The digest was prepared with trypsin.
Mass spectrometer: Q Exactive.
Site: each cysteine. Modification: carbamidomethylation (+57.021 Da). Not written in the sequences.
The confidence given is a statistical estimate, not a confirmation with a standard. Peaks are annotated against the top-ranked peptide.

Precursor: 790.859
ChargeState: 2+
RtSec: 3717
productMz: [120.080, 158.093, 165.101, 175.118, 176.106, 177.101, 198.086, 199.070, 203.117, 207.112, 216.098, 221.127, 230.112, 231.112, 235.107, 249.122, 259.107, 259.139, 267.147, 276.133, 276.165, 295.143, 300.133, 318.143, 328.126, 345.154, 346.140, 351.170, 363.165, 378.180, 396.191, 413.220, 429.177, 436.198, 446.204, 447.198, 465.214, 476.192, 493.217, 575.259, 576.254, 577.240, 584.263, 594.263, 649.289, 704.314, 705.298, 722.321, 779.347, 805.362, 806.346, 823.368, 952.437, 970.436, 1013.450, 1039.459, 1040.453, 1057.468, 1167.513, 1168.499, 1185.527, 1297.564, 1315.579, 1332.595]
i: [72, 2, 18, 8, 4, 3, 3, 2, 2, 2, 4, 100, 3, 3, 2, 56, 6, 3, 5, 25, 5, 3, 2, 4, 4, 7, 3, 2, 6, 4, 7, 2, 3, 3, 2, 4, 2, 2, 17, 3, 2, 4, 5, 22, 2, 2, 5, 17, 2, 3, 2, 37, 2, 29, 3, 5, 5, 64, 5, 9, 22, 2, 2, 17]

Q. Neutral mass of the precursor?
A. Using (m/z − 1.00728) × 2, the mass is 1579.703 Da.

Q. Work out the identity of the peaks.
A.
175.118,y1
276.165,y2
436.198,y3
493.217,y4
594.263,y5
722.321,y6
823.368,y7
970.436,y8
1057.468,y9
1185.527,y10
1332.595,y11
249.122,b2
396.191,b3
158.093,y1-NH3
259.139,y2-NH3
476.192,y4-NH3
576.254,y5-H2O
577.240,y5-NH3
704.314,y6-H2O
705.298,y6-NH3
805.362,y7-H2O
806.346,y7-NH3
1039.459,y9-H2O
1167.513,y10-H2O
1168.499,y10-NH3
584.263,y10-H2O^2
231.112,b2-H2O
378.180,b3-H2O
221.127,a2
198.086,internal QS-H2O
207.112,internal SF-CO
216.098,internal QS
230.112,internal TQ
235.107,internal SF
267.147,internal FF-CO
276.133,internal FQ
295.143,internal FF
345.154,internal FQS-H2O
363.165,internal FQS
120.080,immonium F
1040.453,y9-H2O 13C

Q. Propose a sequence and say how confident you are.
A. TFFQSFTQTGCTR
Confidence: 99%

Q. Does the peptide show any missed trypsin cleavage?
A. No.

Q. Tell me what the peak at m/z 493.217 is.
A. Ion y4 is the peak at m/z 493.217: the last 4 residues (GCTR), charge 1+.

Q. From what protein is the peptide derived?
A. Putative NiFe hydrogenase small subunit (hupS, A0A088NA13), residues 193 to 205.